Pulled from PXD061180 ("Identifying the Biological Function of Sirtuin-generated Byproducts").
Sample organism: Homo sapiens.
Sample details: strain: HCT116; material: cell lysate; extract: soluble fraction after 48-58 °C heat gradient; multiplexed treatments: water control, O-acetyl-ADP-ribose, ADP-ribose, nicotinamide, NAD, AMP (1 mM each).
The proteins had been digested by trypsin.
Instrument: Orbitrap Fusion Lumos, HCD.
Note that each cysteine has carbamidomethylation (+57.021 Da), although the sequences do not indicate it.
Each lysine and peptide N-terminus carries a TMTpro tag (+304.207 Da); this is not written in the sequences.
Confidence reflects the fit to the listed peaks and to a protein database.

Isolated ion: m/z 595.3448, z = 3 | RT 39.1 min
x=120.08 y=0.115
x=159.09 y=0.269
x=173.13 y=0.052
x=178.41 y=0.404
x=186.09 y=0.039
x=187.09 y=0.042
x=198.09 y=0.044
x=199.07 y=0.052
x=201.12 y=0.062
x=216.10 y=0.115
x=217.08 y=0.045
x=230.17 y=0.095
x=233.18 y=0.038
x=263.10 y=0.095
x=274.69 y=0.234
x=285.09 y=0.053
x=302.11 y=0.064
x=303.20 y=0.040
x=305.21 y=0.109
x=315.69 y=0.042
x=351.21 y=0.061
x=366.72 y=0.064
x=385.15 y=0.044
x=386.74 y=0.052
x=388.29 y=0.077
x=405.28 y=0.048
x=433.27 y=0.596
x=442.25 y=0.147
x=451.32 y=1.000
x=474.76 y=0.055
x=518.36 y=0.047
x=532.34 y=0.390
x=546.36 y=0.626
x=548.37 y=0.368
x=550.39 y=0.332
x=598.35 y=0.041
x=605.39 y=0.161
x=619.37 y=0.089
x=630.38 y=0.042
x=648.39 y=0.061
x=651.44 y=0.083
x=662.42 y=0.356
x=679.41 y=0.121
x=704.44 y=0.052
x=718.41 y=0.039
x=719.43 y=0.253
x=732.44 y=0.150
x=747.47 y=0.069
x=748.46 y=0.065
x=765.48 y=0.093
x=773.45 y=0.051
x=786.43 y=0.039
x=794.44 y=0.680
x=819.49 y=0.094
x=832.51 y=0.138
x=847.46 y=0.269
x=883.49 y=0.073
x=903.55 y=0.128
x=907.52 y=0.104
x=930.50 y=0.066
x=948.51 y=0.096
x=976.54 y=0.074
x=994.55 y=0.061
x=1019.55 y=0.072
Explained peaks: 451.32 y1 | 794.44 b4 | 433.27 b1 | 532.34 b2 | 548.37 y2 | 662.42 y4 | 274.69 y2++ | 605.39 y3 | 679.41 b3 | 120.08 imm F | 216.10 internal-SQ | 305.21 intact tag | 907.52 b5 | 263.10 internal-FD | 976.54 b6-H2O | 201.12 internal-LS | 994.55 b6 | 173.13 internal-LS-CO | 773.45 y5-NH3 | 405.28 a1 | 198.09 internal-SQ-H2O | 303.20 y3++ | 186.09 internal-QG
Peptide candidates:
* QVFDLSQGGPK (very high)
Modified residues: only the fixed ones
Precursor error: +0.0 ppm
Cleavages seen: 10 of 10
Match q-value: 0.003
Source protein: Diacylglycerol kinase zeta (DGKZ, Q13574)
Species: Homo sapiens
Neutral mass: 1783.013 Da
Stretches of unproven order: none